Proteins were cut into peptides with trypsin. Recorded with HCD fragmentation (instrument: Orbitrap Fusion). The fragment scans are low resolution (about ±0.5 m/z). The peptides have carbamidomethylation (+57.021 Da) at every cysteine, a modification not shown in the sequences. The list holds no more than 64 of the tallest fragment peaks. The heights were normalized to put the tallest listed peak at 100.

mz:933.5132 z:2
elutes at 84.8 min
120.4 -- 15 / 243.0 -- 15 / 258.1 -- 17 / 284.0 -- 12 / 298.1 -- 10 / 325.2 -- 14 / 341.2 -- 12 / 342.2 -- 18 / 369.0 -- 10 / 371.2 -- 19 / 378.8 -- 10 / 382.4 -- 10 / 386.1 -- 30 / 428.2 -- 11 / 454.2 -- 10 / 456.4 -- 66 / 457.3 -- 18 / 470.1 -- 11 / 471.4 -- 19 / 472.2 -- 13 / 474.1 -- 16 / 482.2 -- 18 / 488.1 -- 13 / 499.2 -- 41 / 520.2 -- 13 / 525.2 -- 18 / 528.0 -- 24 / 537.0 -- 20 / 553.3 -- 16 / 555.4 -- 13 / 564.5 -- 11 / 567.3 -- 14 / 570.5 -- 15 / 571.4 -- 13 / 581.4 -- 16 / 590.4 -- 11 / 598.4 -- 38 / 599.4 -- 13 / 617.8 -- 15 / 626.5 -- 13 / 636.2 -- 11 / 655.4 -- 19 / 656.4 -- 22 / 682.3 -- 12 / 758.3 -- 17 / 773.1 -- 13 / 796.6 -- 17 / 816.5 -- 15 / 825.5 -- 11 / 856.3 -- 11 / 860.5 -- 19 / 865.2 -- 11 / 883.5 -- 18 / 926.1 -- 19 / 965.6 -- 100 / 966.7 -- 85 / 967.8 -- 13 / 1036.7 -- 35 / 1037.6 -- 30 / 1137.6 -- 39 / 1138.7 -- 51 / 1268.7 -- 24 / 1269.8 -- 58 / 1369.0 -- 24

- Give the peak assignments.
  - 456.4: y_4
- 555.4: y_5 +V
- 626.5: y_6 +A
- 965.6: y_9 +PLE
- 1036.7: y_10 +A
- 1137.6: y_11 +T
- 1268.7: y_12 +M
- 386.1: b_4
- 499.2: b_5 +L
- 598.4: b_6 +V
- 341.2: y_3-H2O
- 342.2: y_3-NH3
- 369.0: b_4-NH3
- 482.2: b_5-NH3
- 581.4: b_6-NH3
- 883.5: b_9-H2O
- 570.5: a_6
- 457.3: y_4 M+1
- 599.4: b_6 M+1

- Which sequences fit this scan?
  AGQELVMTAPLEAVPLAR, 98%

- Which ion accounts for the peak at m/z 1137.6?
  m/z 1137.6 is labelled y_11, which refers to the last 11 residues (TAPLEAVPLAR), charge 1+.

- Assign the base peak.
  Peak m/z 965.6 -> y_9: the last 9 residues (PLEAVPLAR), charge 1+.

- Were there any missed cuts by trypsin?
  None.

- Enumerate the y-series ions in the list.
  y4, y5, y6, y9, y10, y11 and y12.